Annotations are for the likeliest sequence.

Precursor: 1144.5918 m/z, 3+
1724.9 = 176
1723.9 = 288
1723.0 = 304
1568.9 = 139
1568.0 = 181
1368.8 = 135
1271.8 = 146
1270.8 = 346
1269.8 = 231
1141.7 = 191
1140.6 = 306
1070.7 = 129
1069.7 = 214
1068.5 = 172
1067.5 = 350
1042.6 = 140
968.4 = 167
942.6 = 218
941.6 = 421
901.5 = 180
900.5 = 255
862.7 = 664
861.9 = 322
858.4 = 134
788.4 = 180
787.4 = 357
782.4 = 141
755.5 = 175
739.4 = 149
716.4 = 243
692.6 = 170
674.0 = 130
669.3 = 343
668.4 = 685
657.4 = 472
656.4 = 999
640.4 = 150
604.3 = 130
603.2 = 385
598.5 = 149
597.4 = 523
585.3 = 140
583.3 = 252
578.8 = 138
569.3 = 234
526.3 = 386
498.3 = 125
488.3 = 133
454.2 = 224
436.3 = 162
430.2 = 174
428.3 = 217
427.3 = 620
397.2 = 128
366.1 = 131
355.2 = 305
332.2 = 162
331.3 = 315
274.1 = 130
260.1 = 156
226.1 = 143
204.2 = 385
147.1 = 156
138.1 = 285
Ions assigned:
147.1 → y1
331.3 → y3
430.2 → y4
436.3 → b4-H2O
454.2 → b4
569.3 → b5
640.4 → a6
656.4 → y6
657.4 → y6 isotope
668.4 → b6
669.3 → b6 isotope
739.4 → b7
755.5 → y7
782.4 → a8
861.9 → y17++
941.6 → y9
942.6 → y9 isotope
968.4 → b20++
1069.7 → y10
1070.7 → y10 isotope
1140.6 → y11
1269.8 → y12
1368.8 → y13
1723.0 → y17
1723.9 → y17 isotope
Best candidate: [Carbamyl]-VPTLDVAAPSM[Oxidation]GVDLALPGAEVEAQGEVPEVALK
ID confidence: 60%
Other possibilities: [Carbamyl]-VPTLDVAAP[Oxidation]SMGVDLALPGAEVEAQGEVPEVALK (prob. 20%); none of these (prob. 20%)
The doubt is over which residue is modified.

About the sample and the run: Species: Mus musculus. Proteolysis was carried out with trypsin. Recorded with HCD fragmentation (instrument: Orbitrap Fusion Lumos). Low-resolution MS/MS; allow 0.5 m/z on fragment masses.